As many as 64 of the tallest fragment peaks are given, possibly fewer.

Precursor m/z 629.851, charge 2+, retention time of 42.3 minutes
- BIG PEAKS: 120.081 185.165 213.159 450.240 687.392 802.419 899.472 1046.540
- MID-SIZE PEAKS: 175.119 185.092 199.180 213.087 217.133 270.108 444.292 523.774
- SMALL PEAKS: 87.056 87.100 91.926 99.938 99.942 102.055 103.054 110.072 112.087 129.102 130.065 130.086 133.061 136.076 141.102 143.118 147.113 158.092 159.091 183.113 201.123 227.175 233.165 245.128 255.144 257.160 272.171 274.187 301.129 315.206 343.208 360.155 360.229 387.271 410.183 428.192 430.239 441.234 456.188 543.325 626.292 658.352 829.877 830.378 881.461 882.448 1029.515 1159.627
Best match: VIFPDGWGLVR
ID confidence: firm
Modifications: none; Molecular formula: C61H91N15O14; Calculated mass: 1257.6870 Da; Share of listed intensity explained: 86%; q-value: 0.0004; Protein's organism: Tepidanaerobacter acetatoxydans
Fragment ions:
* 185.165 = a2
* 899.472 = y8
* 213.159 = b2
* 120.081 = imm. F
* 687.392 = y6
* 450.240 = y8^2
* 1046.540 = y9
* 802.419 = y7
* 175.119 = y1
* 444.292 = y4
* 523.774 = y9^2
* 213.087 = internal-PD
* 217.133 = internal-FP-CO
* 185.092 = internal-PD-CO
* 270.108 = internal-PDG
* 441.234 = y8-H2O^2
* 245.128 = internal-FP
* 159.091 = imm. W
* 882.448 = y8-NH3
* 274.187 = y2
* 158.092 = y1-NH3
* 456.188 = internal-PDGW
* 360.155 = internal-FPD
* 360.229 = b3
* 257.160 = y2-NH3
* 387.271 = y3
* 881.461 = y8-H2O
* 112.087 = imm. R-NH3
* 301.129 = internal-GWG
* 626.292 = internal-PDGWGL
* 1029.515 = y9-NH3
* 1159.627 = y10

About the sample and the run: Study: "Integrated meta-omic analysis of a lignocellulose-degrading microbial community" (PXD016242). Conditions of this sample: organism: SEM1b microbial consortium (Ruminiclostridium thermocellum, Coprothermobacter proteolyticus, Methanothermobacter thermautotrophicus and others); material: cells from culture; medium: spruce cellulose medium; time: 13 h. For digestion, trypsin was used. Run on Q Exactive, fragmented with HCD.